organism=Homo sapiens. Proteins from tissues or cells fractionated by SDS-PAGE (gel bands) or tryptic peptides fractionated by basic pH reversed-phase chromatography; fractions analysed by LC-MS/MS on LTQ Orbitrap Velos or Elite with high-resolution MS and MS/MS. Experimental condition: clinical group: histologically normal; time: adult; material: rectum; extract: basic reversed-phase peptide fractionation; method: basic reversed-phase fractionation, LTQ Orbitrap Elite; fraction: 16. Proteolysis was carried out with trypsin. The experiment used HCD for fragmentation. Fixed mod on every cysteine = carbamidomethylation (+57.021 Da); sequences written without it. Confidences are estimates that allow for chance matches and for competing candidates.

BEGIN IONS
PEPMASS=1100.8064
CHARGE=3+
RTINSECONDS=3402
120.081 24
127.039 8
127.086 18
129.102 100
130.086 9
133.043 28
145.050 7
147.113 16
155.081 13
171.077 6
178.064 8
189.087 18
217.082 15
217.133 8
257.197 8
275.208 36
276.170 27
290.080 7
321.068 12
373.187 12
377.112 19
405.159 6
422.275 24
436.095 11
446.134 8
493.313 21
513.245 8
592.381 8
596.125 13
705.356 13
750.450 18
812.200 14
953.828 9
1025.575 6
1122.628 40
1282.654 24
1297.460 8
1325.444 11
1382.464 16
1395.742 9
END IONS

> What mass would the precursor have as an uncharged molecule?
From (m/z − 1.00728) × 3 we get 3299.397 Da.

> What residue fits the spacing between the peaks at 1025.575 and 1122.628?
The spacing of 97.053 matches proline (P), whose residue mass is 97.053.

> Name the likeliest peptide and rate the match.
SECCCDGGRGWGPHCEICPFQGTVAFKK (firm)

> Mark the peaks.
147.11 is y1, 275.21 is y2, 422.28 is y3, 493.31 is y4, 592.38 is y5, 750.45 is y7, 1025.58 is y9, 1122.63 is y10, 1282.65 is y11, 1395.74 is y12, 217.08 is b2, 377.11 is b3, 812.20 is b6, 1325.44 is b11, 1382.46 is b12, 129.10 is y1-H2O, 130.09 is y1-NH3, 257.20 is y2-H2O, 189.09 is a2, 127.09 is int GP-CO, 155.08 is int GP, 276.17 is int FK, 290.08 is int EC, 321.07 is int CC, 373.19 is int PFQ, 405.16 is int CPF, 436.10 is int CCD, 596.13 is int CCCD, 120.08 is imm. F, 133.04 is imm. C(cam)

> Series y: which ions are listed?
y1, y2, y3, y4, y5, y7, y9, y10, y11 and y12.

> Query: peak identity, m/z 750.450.
The signal at m/z 750.450 is annotated y7: the last 7 residues (GTVAFKK), charge 1+.